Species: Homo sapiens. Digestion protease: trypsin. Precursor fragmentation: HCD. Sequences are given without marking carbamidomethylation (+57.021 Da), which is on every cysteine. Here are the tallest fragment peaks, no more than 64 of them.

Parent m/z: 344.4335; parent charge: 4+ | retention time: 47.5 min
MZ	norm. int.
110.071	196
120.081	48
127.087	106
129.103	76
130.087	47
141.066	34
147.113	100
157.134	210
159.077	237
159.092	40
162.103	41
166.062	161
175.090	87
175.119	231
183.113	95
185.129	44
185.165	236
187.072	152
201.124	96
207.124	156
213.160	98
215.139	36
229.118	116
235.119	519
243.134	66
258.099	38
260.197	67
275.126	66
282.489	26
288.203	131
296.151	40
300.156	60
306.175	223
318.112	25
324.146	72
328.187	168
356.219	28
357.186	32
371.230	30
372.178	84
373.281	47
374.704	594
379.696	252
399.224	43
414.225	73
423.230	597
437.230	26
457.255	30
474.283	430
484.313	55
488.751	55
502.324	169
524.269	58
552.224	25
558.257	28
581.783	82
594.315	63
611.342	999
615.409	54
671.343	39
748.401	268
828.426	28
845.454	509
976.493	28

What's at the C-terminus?
Arginine, i.e. R.

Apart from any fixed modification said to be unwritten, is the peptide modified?
No modification to report.

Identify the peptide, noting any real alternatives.
- VLDAMPHHWIR - 0.99

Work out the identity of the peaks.
175.119 y1
288.203 y2
474.283 y3
611.342 y4
306.175 y4^2
748.401 y5
374.704 y5^2
845.454 y6
423.230 y6^2
282.489 y6^3
976.493 y7
488.751 y7^2
524.269 y8^2
581.783 y9^2
213.160 b2
328.187 b3
399.224 b4
457.255 y3-17
594.315 y4-17
828.426 y6-17
185.165 a2
371.230 a4
159.077 internal DA-28
187.072 internal DA
201.124 internal LD-28
207.124 internal PH-28
229.118 internal LD
235.119 internal PH
275.126 internal HH
296.151 internal HW-28
300.156 internal LDA
318.112 internal DAM
324.146 internal HW
372.178 internal PHH
437.230 internal HWI
558.257 internal PHHW
671.343 internal PHHWI
110.071 H immonium
159.092 W immonium

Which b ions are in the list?
b2, b3 and b4.

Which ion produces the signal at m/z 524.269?
The peak at m/z 524.269 is y8^2: the last 8 residues (AMPHHWIR), charge 2+.

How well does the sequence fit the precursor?
m/z calculated: 344.4329. Resulting error: +1.6 ppm.